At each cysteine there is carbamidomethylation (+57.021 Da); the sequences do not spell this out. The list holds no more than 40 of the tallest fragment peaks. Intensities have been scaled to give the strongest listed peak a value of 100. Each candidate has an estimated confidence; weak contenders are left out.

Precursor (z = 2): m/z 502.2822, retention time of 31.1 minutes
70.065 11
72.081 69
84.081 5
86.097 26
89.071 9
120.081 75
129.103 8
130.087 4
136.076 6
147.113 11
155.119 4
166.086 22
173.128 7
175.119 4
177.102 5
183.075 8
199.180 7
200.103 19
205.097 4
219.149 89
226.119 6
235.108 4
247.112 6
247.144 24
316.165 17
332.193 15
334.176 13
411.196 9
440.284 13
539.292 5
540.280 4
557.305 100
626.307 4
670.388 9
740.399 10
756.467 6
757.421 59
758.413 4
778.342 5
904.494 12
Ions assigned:
ion	m/z
y1 +K	147.113
y3 +GQ	332.193
y5 +PQ	557.305
y6 +L	670.388
y7 +S	757.421
y8 +F	904.494
b2 +VF	247.144
b3 +S	334.176
y1-H2O	129.103
y1-NH3	130.087
y5-NH3	540.280
y7-NH3	740.399
b3-H2O	316.165
a2	219.149
internal PQ	226.119
internal FS	235.108
internal PQGQ	411.196
imm P	70.065
imm V	72.081
imm K-NH3	84.081
imm L/I	86.097
imm F	120.081
Potential peptides: {"VFSLPQGQK": "firm, 99%"}
Modified residues: none
Formula: C46H74N12O13
Calculated mass: 1002.5498 Da
Mass error: +0.0 ppm
Protein match: Autophagy-related protein 18 (SMACR_09496, A0A8S8ZIS2)
Protein positions: 244-252
Taxon: Sordaria macrospora
Measured neutral mass: 1002.550 Da

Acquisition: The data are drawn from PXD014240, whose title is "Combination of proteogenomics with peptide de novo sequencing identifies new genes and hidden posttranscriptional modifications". Biological source: Sordaria macrospora. The sample: strain: R19027 (wild type); genotype: wild type; genome: PRJNA391581; material: mycelium; time: 7 days; medium: BMM liquid medium; method: trypsin digestion, pH 8. The protein sample was treated with trypsin for digestion.